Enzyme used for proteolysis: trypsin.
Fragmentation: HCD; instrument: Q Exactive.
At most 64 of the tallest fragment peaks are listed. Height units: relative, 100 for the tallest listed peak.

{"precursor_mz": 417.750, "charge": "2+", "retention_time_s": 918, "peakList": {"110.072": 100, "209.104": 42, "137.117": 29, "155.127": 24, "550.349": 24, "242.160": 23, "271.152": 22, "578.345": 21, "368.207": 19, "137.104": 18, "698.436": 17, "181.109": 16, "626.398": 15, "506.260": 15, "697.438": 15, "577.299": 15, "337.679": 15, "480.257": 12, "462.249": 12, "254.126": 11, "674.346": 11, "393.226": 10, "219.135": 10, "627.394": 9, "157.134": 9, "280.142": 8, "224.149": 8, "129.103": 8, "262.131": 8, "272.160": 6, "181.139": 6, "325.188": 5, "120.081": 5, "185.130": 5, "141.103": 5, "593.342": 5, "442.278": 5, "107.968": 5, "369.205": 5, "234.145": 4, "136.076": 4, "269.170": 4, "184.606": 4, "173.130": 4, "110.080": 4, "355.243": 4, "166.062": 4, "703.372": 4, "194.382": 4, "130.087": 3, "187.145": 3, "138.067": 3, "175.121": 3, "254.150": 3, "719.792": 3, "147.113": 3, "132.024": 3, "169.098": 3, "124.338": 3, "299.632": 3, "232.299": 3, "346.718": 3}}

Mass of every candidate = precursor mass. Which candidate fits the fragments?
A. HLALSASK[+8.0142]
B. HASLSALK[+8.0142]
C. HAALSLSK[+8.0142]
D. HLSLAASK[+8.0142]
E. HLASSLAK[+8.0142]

C fits best. b and y ions matched in the spectrum: 4 for A, 4 for B, 11 for C, 4 for D and 2 for E.

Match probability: 0.99
Ion assignments: y1 = 155.127, y2 = 242.160, y3 = 355.243, y4 = 442.278, y6 = 626.398, y7 = 697.438, b2 = 209.104, b3 = 280.142, b4 = 393.226, b5 = 480.257, b6 = 593.342, y1-H2O = 137.117, y2-H2O = 224.149, b3-H2O = 262.131, b5-H2O = 462.249, a2 = 181.109, AL-CO internal = 157.134, AL internal = 185.130, ALS-H2O internal = 254.150, ALS internal = 272.160, imm(H) = 110.072